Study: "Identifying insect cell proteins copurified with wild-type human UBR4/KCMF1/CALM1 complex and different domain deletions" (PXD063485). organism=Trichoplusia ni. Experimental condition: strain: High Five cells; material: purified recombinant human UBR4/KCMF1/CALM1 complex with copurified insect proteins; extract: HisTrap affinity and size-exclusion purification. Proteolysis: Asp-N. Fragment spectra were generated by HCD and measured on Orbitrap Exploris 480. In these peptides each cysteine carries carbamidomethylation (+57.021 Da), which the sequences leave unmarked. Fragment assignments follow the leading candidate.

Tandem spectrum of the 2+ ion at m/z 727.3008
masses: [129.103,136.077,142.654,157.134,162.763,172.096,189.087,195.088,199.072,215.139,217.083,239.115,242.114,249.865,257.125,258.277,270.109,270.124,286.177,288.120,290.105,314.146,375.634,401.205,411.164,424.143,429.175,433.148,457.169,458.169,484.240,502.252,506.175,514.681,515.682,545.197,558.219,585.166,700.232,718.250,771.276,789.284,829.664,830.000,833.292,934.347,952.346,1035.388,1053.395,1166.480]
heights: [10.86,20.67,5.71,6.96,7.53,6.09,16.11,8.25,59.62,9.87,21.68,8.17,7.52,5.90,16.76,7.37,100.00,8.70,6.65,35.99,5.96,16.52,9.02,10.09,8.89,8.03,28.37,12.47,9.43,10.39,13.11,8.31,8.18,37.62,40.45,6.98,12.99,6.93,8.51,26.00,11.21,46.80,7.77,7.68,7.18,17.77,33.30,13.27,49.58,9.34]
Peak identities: 257.125 [y2+ +HT], 314.146 [y3+ +G], 429.175 [y4+ +N(+0.98)], 558.219 [y5+ +E], 718.250 [y6+ +C], 789.284 [y7+ +A], 952.346 [y8+ +Y], 1053.395 [y9+ +T], 1166.480 [y10+ +L], 217.083 [b2+ +DT], 288.120 [b3+ +A], 401.205 [b4+ +L], 502.252 [b5+ +T], 239.115 [y2-H2O+], 411.164 [y4-H2O+], 700.232 [y6-H2O+], 771.276 [y7-H2O+], 934.347 [y8-H2O+], 1035.388 [y9-H2O+], 199.072 [b2-H2O+], 270.109 [b3-H2O+], 484.240 [b5-H2O+], 189.087 [a2+], 195.088 [int. GH], 215.139 [int. LT], 286.177 [int. TAL], 136.077 [imm Y]
Peptide candidates:
#1 DTALTYACEN(+0.98)GHT (confidence 0.99)
Modified residues: deamidation on N10
Monoisotopic mass: 1452.5827 Da
Cleavages seen: 10 of 12
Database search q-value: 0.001
Protein: Ankyrin repeat domain-containing protein 17 isoform X1 (LOC113496677, A0A7E5VUF2)
Residues: 560-572
Observed mass: 1452.587 Da
Stretches of unproven order: D1-T2, H12-T13